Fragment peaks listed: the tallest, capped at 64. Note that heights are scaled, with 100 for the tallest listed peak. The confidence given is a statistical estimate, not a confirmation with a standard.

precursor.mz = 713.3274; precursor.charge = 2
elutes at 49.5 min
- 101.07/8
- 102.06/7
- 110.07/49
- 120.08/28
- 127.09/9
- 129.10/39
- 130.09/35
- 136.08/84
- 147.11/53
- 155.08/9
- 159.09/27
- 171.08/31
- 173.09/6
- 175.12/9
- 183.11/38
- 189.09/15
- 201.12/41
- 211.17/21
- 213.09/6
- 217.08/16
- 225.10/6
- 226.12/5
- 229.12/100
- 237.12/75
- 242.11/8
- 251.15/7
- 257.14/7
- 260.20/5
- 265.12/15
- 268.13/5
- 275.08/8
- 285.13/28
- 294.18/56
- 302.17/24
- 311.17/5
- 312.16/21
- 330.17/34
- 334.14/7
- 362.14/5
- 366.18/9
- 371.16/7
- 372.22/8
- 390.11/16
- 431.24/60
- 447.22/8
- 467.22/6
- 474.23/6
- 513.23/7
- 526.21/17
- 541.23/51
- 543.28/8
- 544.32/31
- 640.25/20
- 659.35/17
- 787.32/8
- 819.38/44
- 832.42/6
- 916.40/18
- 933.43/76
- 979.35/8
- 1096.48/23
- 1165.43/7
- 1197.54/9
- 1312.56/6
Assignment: LDTYNC(cam)DLHFK (likely); or IDTYNC(cam)DLHFK (unlikely)
I/L variants: identical fragment masses.
Marked peaks, assuming the first:
| m/z | ion |
|---|---|
| 229.12 | b2 |
| 136.08 | imm Y |
| 933.43 | y7 |
| 237.12 | int. TY-CO |
| 431.24 | y3 |
| 294.18 | y2 |
| 147.11 | y1 |
| 110.07 | imm H |
| 819.38 | y6 |
| 201.12 | a2 |
| 129.10 | y1-H2O |
| 130.09 | y1-NH3 |
| 330.17 | b3 |
| 544.32 | y4 |
| 285.13 | int. HF |
| 120.08 | imm F |
| 302.17 | a3 |
| 1096.48 | y8 |
| 312.16 | b3-H2O |
| 916.40 | y7-NH3 |
| 526.21 | int. C(cam)DLH |
| 659.35 | y5 |
| 217.08 | int. DT |
| 390.11 | int. NC(cam)D |
| 189.09 | int. DT-CO |
| 265.12 | int. TY |
| 1197.54 | y9 |
| 366.18 | int. DLH |
| 275.08 | int. NC(cam) |
| 257.14 | int. HF-CO |
| 251.15 | int. LH |
| 467.22 | y7++ |
| 1312.56 | y10 |

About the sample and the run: The sample originates from Homo sapiens. The peptides come from proteins digested with trypsin. Peptides were fragmented with HCD and the spectra were recorded on Q Exactive HF.